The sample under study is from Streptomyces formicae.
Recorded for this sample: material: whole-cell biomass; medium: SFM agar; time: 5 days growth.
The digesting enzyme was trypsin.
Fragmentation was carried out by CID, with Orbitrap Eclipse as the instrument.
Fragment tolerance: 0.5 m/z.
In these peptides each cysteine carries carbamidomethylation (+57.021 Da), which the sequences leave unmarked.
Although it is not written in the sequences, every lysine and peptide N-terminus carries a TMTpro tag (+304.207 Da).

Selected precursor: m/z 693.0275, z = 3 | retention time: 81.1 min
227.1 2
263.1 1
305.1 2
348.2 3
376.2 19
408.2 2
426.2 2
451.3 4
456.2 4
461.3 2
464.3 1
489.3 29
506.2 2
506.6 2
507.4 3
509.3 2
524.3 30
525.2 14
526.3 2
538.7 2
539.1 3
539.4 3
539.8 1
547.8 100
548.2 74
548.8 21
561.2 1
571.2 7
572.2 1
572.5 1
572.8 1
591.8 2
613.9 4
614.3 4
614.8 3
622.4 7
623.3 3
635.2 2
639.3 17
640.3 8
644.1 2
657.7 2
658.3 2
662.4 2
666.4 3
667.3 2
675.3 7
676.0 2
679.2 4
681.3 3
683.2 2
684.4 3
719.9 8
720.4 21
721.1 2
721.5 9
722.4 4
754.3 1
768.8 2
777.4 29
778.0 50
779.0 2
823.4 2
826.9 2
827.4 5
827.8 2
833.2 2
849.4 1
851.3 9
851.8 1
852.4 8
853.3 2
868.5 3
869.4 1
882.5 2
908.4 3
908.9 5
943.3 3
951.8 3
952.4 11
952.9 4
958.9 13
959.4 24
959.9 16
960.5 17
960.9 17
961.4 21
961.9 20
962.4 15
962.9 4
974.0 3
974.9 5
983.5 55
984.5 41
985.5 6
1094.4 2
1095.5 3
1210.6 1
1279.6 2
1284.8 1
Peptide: GFLVFDSRPDDVYSR (firm)
Theoretical neutral mass: 2076.0601 Da; Error: +0.3 ppm; Share of listed intensity explained: 39%; Protein's organism: Streptomyces formicae; Measured neutral mass: 2076.061 Da
Ion assignments: y7²⁺ at 426.2, y4-NH3 at 507.4, b2 at 509.3, y4 at 524.3, y4 M+1 at 525.2, y9²⁺ at 547.8, b8²⁺ at 613.9, b3 at 622.4, b3 M+1 at 623.3, y5 at 639.3, y5 M+1 at 640.3, b11²⁺ at 777.4, b12²⁺ at 826.9, y7 at 851.3, b5 at 868.5, b5 M+1 at 869.4, b13²⁺ at 908.4, b14²⁺ at 952.4, b6 at 983.5, b6 M+1 at 984.5